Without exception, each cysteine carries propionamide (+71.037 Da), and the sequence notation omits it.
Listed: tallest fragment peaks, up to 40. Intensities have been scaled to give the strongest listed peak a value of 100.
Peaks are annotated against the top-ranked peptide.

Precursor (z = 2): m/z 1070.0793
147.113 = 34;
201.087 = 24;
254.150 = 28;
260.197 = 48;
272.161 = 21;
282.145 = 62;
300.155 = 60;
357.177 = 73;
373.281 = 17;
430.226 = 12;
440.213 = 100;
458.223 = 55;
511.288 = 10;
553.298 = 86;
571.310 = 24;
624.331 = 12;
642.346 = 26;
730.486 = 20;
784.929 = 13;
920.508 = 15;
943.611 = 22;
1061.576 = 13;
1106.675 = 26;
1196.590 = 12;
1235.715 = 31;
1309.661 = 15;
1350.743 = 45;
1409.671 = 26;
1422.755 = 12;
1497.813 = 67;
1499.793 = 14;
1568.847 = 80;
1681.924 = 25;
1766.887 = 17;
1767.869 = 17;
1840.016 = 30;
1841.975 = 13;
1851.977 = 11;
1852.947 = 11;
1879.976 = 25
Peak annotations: 147.11 y1+; 260.20 y2+; 373.28 y3+; 730.49 y6+; 943.61 y8+; 1106.68 y9+; 1235.72 y10+; 1350.74 y11+; 1497.81 y12+; 1568.85 y13+; 784.93 y13++; 1681.92 y14+; 1840.02 y16+; 920.51 y16++; 201.09 b2+; 300.16 b3+; 357.18 b4+; 458.22 b5+; 571.31 b6+; 642.35 b7+; 1409.67 b13+; 1766.89 b16+; 1879.98 b17+; 282.15 b3-H2O+; 440.21 b5-H2O+; 553.30 b6-H2O+; 624.33 b7-H2O+; 272.16 a3+; 430.23 a5+
Top hit: (+42.01)-ASVGTLAFDEYGRPFLIIK (very high, 99%)
Modified residues: acetylation on the N-terminus
Calculated mass: 2138.1412 Da
Share of listed intensity explained: 88%
Protein's organism: Bos taurus
Measured neutral mass: 2138.144 Da

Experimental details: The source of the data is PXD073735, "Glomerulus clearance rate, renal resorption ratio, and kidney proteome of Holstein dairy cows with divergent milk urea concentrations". Sample species: Bos taurus. Protein digestion was performed with trypsin. Analysis was carried out on Q Exactive HF.